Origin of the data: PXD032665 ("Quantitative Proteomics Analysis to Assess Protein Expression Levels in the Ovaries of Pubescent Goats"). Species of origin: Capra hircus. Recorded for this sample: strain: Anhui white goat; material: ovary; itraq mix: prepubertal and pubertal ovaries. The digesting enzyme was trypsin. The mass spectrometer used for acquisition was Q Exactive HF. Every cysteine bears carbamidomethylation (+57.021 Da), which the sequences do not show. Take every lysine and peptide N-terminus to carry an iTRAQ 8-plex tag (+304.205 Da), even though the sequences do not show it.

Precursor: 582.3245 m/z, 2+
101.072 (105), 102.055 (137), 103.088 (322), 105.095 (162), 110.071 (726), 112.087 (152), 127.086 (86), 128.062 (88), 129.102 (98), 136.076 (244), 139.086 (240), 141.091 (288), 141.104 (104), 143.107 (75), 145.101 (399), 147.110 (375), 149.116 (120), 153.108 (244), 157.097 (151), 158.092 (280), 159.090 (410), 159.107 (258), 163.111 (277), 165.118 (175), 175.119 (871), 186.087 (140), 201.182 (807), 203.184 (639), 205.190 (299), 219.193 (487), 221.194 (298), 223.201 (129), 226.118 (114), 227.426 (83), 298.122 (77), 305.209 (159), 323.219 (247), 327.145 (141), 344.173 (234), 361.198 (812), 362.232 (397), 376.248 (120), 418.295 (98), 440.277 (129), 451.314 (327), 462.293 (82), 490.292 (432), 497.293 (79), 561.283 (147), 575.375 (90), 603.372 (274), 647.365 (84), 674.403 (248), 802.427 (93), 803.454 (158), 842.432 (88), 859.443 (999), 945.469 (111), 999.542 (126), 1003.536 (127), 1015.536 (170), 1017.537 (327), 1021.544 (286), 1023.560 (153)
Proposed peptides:
#1 GQLAEWR: near certain, 98%
Modified residues: only the fixed ones
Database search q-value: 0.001
Organism: Capra hircus
Order taken from the database: none
Identified fragments: 101.072 immonium Q; 102.055 immonium E; 112.087 immonium R-NH3; 158.092 y1-NH3; 159.090 immonium W; 175.119 y1; 305.209 whole tag; 344.173 y2-NH3; 361.198 y2; 362.232 b1; 462.293 a2; 490.292 b2; 561.283 y4; 575.375 a3; 603.372 b3; 674.403 b4; 802.427 y6; 803.454 b5